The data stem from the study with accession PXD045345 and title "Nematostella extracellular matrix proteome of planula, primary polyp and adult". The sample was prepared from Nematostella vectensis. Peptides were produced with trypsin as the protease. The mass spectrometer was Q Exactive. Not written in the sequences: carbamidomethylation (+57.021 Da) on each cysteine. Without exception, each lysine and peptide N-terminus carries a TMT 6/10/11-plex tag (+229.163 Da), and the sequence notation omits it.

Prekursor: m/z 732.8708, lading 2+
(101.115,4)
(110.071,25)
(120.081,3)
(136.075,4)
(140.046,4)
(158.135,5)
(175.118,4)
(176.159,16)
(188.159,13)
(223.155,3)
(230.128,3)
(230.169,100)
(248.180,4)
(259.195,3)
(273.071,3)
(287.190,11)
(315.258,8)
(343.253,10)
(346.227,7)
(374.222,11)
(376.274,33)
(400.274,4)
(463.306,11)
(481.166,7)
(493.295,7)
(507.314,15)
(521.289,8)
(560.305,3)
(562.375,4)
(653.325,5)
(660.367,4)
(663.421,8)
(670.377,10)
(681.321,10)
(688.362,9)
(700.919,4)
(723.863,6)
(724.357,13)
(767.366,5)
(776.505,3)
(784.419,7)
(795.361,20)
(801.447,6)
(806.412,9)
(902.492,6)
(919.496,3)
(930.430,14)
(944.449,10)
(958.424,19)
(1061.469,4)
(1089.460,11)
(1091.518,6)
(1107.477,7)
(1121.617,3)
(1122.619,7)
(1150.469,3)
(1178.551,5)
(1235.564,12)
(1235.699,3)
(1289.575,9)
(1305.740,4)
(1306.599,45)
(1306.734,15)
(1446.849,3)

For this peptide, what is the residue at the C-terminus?
Lysine (K)

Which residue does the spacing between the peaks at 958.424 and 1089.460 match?
The peaks are 131.036 apart, matching methionine (M) with residue mass 131.040.

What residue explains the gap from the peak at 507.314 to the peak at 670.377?
The residue mass of tyrosine (Y) is 163.063, which matches the gap of 163.063.

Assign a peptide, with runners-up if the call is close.
GSFCNYMK, 0.99

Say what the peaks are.
m/z 230.17: whole tag
m/z 376.27: y1
m/z 795.36: b5
m/z 958.42: b6
m/z 507.31: y2
m/z 930.43: a6
m/z 724.36: precursor-NH3++
m/z 374.22: b2
m/z 287.19: b1
m/z 1089.46: b7
m/z 944.45: y5
m/z 670.38: y3
m/z 681.32: b4
m/z 521.29: b3
m/z 346.23: a2
m/z 493.30: a3
m/z 784.42: y4
m/z 723.86: precursor-H2O++
m/z 1091.52: y6
m/z 653.33: a4
m/z 1178.55: y7
m/z 767.37: a5
m/z 136.08: imm(Y)
m/z 1061.47: a7
m/z 120.08: imm(F)
m/z 259.20: a1

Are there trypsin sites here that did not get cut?
Count: 0.

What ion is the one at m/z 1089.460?
What appears at m/z 1089.460 is b7, namely the first 7 residues (GSFCNYM), charge 1+.

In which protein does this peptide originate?
K Homology domain-containing protein (NEMVEDRAFT_v1g247556, A7SUX0), residues 344 to 351.

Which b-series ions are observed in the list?
b1, b2, b3, b4, b5, b6 and b7.